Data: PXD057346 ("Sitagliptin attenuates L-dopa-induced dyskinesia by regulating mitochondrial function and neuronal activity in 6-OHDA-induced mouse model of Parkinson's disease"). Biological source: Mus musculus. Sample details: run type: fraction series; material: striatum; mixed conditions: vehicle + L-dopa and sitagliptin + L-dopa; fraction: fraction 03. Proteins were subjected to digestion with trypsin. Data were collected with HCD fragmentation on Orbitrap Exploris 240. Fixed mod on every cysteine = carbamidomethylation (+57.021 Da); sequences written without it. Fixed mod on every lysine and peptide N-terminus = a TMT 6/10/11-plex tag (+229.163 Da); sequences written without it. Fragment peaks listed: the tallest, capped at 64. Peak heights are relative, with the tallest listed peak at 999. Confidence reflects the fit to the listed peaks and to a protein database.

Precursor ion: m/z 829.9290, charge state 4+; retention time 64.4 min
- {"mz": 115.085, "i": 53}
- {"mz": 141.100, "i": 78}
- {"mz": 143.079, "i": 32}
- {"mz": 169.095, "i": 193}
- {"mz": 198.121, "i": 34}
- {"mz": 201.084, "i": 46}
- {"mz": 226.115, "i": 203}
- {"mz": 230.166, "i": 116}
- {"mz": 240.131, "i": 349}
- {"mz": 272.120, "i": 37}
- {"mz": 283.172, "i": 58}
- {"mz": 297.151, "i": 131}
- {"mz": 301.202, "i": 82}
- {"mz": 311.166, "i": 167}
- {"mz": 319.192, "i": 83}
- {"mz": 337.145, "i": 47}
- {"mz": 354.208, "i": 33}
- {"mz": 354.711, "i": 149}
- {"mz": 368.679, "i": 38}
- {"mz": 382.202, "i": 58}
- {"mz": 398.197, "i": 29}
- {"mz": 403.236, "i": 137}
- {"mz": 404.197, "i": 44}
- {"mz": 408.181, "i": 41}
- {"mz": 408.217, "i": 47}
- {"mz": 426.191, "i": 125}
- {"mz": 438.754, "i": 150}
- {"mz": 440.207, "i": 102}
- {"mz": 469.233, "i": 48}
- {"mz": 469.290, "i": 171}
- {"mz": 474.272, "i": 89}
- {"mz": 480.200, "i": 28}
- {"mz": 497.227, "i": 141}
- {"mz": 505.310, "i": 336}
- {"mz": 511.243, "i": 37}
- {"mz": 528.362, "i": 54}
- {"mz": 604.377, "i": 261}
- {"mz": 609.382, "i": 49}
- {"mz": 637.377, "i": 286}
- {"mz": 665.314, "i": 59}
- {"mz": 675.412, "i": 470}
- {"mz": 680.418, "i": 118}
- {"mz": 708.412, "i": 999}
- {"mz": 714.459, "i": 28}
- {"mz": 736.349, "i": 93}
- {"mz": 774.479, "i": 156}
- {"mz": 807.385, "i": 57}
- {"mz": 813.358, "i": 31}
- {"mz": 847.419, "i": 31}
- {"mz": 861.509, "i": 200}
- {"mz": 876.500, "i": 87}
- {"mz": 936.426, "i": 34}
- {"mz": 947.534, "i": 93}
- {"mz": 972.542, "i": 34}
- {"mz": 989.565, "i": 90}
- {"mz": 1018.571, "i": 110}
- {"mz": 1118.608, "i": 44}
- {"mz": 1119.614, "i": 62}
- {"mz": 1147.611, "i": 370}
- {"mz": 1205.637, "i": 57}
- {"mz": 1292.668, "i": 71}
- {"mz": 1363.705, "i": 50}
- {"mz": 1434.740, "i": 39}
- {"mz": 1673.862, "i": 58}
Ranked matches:
1. APAPAAPAAAEPQAEAPAAAASSEQSVAVKE (confidence 99%)
Modifications: only the fixed ones
Elemental formula: C138[13C]8H236N36[15N]2O49
Precursor mass error: -14.6 ppm
Matched intensity: 83%
Cleavages seen: 20 of 30
From protein: Brain acid soluble protein 1 (Basp1, Q91XV3)
Residues: 196-226
Species: Mus musculus
Neutral mass: 3315.687 Da
Peak assignments: 115.085 = int. AA-CO | 141.100 = int. PA-CO | 143.079 = int. AA | 169.095 = int. PA | 198.121 = int. PQ-CO | 201.084 = int. AE | 226.115 = int. PQ | 230.166 = cleaved tag | 240.131 = int. APA | 272.120 = int. AAE | 297.151 = int. PQA | 301.202 = b1+ | 311.166 = int. APAA | 382.202 = int. PAAAA | 408.217 = int. PAPAA | 426.191 = int. AEPQ | 440.207 = int. PAAAE | 469.233 = int. PAAAAS | 469.290 = b3+ | 497.227 = int. PQAEA | 505.310 = y2+ | 528.362 = int. AVK | 604.377 = y3+ | 609.382 = a5+ | 637.377 = b5+ | 675.412 = y4+ | 680.418 = a6+ | 708.412 = b6+ | 774.479 = y5+ | 861.509 = y6+ | 876.500 = b8+ | 947.534 = b9+ | 972.542 = y7-NH3+ | 989.565 = y7+ | 1018.571 = b10+ | 1118.608 = y8+ | 1119.614 = a11+ | 1147.611 = b11+ | 1205.637 = y9+ | 1292.668 = y10+ | 1363.705 = y11+ | 1434.740 = y12+ | 1673.862 = y15+